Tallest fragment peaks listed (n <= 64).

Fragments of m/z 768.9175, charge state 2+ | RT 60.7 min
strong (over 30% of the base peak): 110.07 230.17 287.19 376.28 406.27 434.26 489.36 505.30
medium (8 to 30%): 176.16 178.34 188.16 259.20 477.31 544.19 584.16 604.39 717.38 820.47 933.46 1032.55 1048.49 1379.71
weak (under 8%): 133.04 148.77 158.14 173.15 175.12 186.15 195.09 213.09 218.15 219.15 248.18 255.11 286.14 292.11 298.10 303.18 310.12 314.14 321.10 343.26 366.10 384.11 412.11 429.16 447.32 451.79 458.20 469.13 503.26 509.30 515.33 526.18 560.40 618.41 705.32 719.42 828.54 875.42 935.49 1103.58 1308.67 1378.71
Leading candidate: [+229.1629]-GFAPDTDDLK[+229.1629] - confident, 99%
Formula: C63[13C]8H111N13[15N]2O22 | Calculated monoisotopic mass: 1535.8237 Da | Precursor mass error: -2.1 ppm | Explained intensity: 66% | From protein: Complement C3 (C3, P01024) | Residues: 1410-1419 | Precursor neutral mass: 1535.820 Da
Fragment annotation:
PD internal	213.09
tag ion	230.17
a1	259.20
b1	287.19
PDT internal	314.14
y1	376.28
a2	406.27
PDTD internal	429.16
b2	434.26
a3	477.31
y2	489.36
b3	505.30
PDTDD internal	544.19
y3	604.39
b5	717.38
y4	719.42
y5	820.47
b7	933.46
y6	935.49
y7	1032.55
b8	1048.49
y8	1103.58

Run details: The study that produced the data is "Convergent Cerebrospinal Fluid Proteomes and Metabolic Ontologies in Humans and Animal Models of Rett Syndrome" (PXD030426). Species in the dataset: Homo sapiens and Rattus norvegicus. Cleavage enzyme: trypsin. The peptide ions were fragmented by HCD; the mass spectrometer was Orbitrap Fusion Lumos.